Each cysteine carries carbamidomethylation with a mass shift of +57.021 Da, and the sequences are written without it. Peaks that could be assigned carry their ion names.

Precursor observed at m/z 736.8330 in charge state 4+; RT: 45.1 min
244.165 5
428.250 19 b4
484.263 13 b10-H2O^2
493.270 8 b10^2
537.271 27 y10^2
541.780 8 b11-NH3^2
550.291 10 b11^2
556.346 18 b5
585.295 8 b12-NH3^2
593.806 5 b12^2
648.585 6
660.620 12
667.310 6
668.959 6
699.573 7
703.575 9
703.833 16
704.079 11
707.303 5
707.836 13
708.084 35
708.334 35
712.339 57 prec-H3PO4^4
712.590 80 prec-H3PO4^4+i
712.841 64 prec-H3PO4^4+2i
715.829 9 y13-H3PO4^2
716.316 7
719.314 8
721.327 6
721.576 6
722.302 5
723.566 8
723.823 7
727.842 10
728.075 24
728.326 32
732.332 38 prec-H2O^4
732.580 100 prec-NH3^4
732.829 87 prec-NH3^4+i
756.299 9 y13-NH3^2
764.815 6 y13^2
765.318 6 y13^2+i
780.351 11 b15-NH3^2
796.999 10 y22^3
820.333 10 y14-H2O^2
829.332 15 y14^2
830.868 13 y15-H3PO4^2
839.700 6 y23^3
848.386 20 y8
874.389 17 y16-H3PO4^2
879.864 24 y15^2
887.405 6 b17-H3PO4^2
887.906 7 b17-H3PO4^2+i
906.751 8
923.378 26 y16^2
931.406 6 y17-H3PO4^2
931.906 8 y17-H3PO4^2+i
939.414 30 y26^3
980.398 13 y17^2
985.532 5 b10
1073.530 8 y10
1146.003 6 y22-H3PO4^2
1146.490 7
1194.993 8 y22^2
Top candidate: KGEIKPSSGTNSTECQS(ph)PKSQSNAADR [0.85]
Elemental formula: C113H191N38O50PS
Mass error: -0.0 ppm
Matched intensity: 74%
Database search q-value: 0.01
From protein: 5'-3' exoribonuclease 1 (XRN1, P22147)
Location: 1494-1520
Species: Saccharomyces cerevisiae
Observed mass: 2943.303 Da
Stretches of unproven order: G2-I4, P6-T10, C15-S17, P18-K19, S20-R27

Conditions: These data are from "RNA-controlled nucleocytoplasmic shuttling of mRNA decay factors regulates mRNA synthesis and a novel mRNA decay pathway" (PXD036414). The sample derives from Saccharomyces cerevisiae. Conditions of this sample: treatment: anti-FLAG pull-down (bait Xrn1-FLAG); extract: SDS-PAGE in-gel tryptic digest. Protease: trypsin. The instrument in this experiment was Q Exactive; ions were fragmented by HCD.